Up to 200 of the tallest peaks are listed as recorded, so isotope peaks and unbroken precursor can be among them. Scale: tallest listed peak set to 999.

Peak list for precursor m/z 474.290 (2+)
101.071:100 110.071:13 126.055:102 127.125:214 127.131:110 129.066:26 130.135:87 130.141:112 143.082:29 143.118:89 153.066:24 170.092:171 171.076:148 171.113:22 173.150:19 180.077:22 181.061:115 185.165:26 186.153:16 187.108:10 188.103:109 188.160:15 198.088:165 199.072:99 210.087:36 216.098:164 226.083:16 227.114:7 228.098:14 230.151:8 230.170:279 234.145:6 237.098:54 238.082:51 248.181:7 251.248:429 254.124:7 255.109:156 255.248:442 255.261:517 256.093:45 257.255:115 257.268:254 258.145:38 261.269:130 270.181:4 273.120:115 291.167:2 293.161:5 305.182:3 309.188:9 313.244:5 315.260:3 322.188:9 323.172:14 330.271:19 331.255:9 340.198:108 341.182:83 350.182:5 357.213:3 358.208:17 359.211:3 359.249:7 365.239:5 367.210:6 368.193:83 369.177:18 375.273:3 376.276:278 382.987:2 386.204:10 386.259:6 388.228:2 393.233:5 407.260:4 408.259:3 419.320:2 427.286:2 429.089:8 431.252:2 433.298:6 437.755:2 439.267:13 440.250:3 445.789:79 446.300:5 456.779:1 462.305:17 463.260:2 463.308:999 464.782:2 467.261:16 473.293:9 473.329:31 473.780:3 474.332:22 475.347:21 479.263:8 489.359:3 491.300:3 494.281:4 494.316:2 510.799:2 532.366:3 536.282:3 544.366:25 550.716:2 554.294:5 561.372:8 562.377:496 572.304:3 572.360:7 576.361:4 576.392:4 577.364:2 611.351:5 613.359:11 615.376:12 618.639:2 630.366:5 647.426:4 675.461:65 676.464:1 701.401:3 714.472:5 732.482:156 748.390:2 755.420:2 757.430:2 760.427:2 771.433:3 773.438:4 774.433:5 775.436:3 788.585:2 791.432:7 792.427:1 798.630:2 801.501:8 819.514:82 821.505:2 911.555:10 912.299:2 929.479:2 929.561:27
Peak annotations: 101.071 = a1, 127.125 = tag reporter, 127.131 = tag reporter, 130.135 = tag reporter, 130.141 = tag reporter, 143.118 = int. GL-CO, 171.113 = int. GL, 187.108 = int. VS, 188.103 = a2, 198.088 = b2-H2O, 199.072 = b2-NH3, 216.098 = b2, 230.170 = tag ion, 255.109 = b3-H2O, 256.093 = b3-NH3, 258.145 = int. SGL, 270.181 = int. GLV, 273.120 = b3, 357.213 = int. SGLV, 358.208 = a4, 359.211 = a4 isotope, 359.249 = y1-NH3, 368.193 = b4-H2O, 369.177 = b4-NH3, 376.276 = y1, 386.204 = b4, 463.308 = y2, 467.261 = b5-H2O, 544.366 = y3-H2O, 554.294 = b6-H2O, 562.377 = y3, 572.304 = b6, 675.461 = y4, 676.464 = y4 isotope, 714.472 = y5-H2O, 732.482 = y5, 801.501 = y6-H2O, 819.514 = y6
Call: QSGLVSK[TMT6plex] - confident
Mods: a TMT 6/10/11-plex tag on K7; Intensity explained: 54%; Cleavages seen: 6 of 6; From protein: Enoyl-CoA hydratase, mitochondrial (A0A3Q2FGB0); Location: 206-212

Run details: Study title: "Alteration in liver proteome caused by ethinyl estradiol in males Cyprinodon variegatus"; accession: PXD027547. The sample was sourced from Cyprinodon variegatus. The sample: run type: fraction series; material: liver; sex: male; TMT mix: 5 ethinyl estradiol 100 ng/L pools and 5 solvent control (DMSO) pools; time: 7 days exposure. Digestion protease: trypsin. Analysis was carried out on LTQ Orbitrap Elite.